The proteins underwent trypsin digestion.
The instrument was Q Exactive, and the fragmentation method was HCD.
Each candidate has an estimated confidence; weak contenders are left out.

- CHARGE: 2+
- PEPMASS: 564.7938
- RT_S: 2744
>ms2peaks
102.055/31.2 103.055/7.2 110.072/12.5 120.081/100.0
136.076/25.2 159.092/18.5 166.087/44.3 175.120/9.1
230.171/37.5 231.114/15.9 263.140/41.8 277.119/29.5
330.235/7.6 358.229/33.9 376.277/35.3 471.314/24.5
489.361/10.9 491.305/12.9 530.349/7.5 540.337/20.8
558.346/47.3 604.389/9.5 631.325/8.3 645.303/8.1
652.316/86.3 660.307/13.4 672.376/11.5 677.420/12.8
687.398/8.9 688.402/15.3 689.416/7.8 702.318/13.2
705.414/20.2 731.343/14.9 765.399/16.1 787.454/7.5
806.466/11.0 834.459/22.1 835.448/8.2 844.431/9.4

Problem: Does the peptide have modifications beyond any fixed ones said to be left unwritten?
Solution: Yes - a TMT 6/10/11-plex tag on the N-terminus.

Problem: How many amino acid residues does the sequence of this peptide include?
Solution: Length: 7 residues.

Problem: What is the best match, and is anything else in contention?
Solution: (+229.16)-QLSFEEF
How sure: confident, 99%

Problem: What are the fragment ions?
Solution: immonium E 102.055, immonium F 120.081, y(1) 166.087, intact tag 230.171, y(2)-H2O 277.119, a(1) 330.235, b(1) 358.229, b(2) 471.314, a(3) 530.349, b(3)-H2O 540.337, b(3) 558.346, a(4) 677.420, b(4)-H2O 687.398, b(4) 705.414, a(5) 806.466, b(5) 834.459

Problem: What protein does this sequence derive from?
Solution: Protein S100-A9 (S100A9, P06702), residues 73 to 79.

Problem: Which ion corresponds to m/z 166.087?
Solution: The peak at m/z 166.087 comes from y(1), that is, the last residue (F), charge 1+.

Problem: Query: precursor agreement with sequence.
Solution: Against the calculated m/z of 564.7924, the error is +2.5 ppm.